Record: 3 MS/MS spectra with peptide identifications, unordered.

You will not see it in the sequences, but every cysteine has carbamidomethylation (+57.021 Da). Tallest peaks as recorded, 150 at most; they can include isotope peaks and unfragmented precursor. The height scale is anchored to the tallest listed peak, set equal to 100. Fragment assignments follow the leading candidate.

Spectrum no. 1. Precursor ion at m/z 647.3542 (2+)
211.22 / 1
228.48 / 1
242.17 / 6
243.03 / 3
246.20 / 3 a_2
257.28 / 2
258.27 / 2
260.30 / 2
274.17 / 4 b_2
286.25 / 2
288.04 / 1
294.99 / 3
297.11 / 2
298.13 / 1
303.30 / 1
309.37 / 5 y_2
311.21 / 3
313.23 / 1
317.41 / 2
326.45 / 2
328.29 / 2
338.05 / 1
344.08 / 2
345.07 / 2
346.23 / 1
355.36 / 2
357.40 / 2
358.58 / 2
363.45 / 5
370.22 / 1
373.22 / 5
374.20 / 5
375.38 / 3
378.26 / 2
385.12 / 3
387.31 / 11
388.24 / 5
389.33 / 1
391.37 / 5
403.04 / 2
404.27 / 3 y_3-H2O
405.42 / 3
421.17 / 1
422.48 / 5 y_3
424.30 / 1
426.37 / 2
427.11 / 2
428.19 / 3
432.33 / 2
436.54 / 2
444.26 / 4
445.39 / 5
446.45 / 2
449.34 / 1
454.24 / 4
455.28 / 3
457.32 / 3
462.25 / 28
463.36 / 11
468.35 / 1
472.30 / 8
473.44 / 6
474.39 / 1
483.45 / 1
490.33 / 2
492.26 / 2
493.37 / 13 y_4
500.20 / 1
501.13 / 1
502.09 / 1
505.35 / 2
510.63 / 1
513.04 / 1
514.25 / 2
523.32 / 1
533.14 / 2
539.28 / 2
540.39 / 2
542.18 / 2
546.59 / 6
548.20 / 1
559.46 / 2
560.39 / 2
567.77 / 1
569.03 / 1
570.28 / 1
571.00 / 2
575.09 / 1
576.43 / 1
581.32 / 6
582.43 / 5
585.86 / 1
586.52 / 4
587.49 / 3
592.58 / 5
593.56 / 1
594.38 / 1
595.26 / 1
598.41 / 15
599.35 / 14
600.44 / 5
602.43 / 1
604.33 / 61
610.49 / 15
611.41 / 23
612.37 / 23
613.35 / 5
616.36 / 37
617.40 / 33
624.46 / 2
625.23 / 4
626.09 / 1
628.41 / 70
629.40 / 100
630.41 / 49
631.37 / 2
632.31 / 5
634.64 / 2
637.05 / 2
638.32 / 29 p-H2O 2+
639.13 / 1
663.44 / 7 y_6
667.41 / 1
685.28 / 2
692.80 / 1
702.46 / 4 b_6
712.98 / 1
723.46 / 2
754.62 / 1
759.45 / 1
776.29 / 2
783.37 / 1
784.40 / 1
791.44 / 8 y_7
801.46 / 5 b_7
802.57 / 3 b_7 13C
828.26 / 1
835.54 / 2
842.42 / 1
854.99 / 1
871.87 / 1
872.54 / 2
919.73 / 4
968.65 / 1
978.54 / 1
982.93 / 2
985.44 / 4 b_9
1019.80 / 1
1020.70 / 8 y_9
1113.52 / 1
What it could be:
1. CLTQQAVALQR[+6.0201] (85%)
Share of listed intensity explained: 12%

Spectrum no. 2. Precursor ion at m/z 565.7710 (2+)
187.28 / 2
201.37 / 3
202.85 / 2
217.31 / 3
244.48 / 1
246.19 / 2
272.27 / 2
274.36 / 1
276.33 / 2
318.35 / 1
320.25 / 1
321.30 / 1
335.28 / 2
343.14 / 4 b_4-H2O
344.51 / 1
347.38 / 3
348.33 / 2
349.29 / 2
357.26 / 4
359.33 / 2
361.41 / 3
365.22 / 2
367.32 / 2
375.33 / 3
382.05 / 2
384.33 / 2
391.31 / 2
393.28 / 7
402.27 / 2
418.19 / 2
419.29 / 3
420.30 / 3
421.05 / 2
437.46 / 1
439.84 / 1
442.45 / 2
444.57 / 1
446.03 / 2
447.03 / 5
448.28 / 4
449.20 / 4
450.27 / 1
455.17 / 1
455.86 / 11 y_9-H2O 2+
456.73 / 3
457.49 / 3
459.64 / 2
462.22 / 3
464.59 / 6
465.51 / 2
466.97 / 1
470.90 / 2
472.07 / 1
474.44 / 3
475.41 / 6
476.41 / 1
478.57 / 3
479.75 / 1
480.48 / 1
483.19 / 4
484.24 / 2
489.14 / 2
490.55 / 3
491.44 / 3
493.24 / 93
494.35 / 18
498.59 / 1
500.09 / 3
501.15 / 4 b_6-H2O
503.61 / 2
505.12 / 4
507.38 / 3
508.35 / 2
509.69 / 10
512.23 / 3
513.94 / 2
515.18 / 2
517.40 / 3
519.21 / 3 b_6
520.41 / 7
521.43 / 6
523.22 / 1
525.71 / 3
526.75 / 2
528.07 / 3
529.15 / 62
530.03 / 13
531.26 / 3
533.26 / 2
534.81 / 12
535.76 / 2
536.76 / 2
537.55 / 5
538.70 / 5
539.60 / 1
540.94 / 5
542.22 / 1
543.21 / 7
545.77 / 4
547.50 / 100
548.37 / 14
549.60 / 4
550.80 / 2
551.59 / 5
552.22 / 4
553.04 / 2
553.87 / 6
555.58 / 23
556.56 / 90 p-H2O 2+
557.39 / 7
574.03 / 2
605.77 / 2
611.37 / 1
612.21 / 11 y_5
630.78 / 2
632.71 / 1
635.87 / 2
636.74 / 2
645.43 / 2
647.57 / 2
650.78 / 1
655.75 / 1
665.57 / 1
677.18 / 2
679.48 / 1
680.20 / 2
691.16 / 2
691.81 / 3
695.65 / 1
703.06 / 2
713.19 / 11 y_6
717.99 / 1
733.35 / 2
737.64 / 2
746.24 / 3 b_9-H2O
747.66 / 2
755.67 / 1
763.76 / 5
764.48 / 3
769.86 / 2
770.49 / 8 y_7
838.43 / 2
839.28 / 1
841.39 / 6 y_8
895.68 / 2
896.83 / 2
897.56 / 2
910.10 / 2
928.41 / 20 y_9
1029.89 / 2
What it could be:
1. TTSAGTGGMWR[+6.0201] (99%)
Share of listed intensity explained: 20%

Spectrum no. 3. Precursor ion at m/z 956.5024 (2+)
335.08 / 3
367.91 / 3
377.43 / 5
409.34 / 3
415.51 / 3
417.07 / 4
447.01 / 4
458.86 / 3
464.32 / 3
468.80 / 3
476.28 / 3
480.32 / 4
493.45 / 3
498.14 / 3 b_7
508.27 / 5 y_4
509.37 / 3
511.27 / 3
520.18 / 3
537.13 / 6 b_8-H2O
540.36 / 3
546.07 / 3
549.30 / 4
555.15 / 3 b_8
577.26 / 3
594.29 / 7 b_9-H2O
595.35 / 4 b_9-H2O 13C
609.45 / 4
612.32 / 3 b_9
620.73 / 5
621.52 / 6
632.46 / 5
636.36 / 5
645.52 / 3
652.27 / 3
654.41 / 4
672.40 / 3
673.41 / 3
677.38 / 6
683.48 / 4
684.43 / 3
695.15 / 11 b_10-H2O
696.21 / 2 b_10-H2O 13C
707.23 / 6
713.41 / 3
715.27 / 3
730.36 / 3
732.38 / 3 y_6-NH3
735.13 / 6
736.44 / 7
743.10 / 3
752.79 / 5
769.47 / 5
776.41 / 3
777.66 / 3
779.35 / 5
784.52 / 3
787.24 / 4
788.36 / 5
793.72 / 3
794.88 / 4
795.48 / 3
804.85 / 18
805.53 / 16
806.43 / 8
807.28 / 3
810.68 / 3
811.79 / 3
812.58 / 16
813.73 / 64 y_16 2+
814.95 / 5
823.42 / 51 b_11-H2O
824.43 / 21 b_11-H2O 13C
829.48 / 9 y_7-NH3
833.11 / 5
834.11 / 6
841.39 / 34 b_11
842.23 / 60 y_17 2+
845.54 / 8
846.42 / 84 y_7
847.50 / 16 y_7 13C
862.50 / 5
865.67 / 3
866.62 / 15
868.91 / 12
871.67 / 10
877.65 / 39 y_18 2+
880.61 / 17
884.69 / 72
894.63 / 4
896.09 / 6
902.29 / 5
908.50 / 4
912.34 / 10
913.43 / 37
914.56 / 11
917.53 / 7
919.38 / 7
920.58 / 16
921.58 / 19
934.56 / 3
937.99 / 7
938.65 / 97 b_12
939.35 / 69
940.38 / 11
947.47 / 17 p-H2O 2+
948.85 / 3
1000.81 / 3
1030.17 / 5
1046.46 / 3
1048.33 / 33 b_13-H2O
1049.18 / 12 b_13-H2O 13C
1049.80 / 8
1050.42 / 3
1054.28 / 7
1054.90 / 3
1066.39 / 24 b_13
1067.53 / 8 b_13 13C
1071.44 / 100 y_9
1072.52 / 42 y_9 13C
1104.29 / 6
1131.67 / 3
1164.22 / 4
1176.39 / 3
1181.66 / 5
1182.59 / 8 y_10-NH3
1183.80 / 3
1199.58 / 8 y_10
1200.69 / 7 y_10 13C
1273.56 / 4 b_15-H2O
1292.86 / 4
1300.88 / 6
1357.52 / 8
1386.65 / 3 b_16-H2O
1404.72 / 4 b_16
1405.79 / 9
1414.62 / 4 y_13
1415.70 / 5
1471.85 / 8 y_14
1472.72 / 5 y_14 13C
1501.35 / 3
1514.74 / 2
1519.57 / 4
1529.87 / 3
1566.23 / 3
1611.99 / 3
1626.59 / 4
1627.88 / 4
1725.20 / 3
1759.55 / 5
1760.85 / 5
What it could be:
1. ASAGPGGGGTQPQPQLNQLK[+6.0201] (99%)
Share of listed intensity explained: 51%

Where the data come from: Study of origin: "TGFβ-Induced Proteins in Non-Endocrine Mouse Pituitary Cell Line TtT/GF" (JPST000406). The sample analysed here came from Mus musculus. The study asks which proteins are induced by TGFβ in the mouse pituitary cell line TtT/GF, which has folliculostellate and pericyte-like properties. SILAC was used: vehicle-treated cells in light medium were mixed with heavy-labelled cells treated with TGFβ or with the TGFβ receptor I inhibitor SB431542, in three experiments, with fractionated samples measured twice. The digesting enzyme was trypsin. Spectra from LTQ Orbitrap. Fragment tolerance: 0.5 m/z.